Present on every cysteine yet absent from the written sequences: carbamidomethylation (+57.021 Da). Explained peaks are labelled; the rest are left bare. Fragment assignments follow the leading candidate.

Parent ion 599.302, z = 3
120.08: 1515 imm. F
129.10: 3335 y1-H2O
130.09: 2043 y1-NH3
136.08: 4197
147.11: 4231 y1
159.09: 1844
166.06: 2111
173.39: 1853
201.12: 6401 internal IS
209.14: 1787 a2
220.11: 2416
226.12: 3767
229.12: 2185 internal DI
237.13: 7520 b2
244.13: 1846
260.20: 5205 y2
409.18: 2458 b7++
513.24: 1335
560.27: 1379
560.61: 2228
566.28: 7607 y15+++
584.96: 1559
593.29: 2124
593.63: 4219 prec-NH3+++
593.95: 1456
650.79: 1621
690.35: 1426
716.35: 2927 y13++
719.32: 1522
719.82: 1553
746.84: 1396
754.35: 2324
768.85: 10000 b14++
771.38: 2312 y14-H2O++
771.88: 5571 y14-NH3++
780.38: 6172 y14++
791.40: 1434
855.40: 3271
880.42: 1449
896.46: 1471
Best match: VHQALTEVAISSFDIK + a calcium ion in place of two protons (+37.947 Da) (site open) (confidence 40%)
Measured neutral mass: 1794.884 Da

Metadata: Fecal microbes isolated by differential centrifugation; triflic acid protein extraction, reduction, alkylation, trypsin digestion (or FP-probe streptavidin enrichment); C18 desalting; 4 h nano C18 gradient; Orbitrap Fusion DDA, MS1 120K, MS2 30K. Digestion of the proteins employed trypsin. Instrument: Orbitrap Fusion; fragmentation: HCD.